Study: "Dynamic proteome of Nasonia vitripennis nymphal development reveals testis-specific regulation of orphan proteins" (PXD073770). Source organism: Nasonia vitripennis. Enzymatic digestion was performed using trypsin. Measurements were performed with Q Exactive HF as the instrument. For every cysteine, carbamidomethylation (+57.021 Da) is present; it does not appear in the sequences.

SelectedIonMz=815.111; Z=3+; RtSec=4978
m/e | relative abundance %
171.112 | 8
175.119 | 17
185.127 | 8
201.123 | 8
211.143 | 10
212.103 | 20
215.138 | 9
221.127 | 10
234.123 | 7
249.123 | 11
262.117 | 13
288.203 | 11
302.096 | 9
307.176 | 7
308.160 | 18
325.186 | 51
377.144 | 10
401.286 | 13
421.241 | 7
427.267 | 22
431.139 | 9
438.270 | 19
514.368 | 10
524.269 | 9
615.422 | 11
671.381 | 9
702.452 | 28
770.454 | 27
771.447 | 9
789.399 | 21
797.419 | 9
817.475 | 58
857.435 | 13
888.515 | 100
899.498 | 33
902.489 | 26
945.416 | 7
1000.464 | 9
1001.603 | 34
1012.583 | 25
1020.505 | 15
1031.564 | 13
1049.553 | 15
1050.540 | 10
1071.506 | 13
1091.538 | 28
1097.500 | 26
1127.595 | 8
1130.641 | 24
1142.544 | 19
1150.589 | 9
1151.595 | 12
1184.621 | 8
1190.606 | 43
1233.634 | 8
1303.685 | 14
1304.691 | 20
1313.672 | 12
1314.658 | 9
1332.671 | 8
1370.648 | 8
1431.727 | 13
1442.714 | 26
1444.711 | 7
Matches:
  KGQLPFVELN[Deamidated]GEEIADSTIILR 0.98
PTMs: deamidation on N10
Chemical formula: C109H179N27O36
Calculated mass: 2442.3006 Da
Stretches of unproven order: K1-L4, P5-F6
Fragment ions:
175.119 → y1
288.203 → y2
401.286 → y3
514.368 → y4
615.422 → y5
702.452 → y6
817.475 → y7
888.515 → y8
1001.603 → y9
1130.641 → y10
1431.727 → y13
427.267 → b4
671.381 → b6
770.454 → b7
899.498 → b8
1012.583 → b9
1127.595 → b10
1184.621 → b11
1313.672 → b12
1442.714 → b13
185.127 → int. IA
211.143 → int. LP
215.138 → int. TI
302.096 → int. N[Deamidated]GE
431.139 → int. N[Deamidated]GEE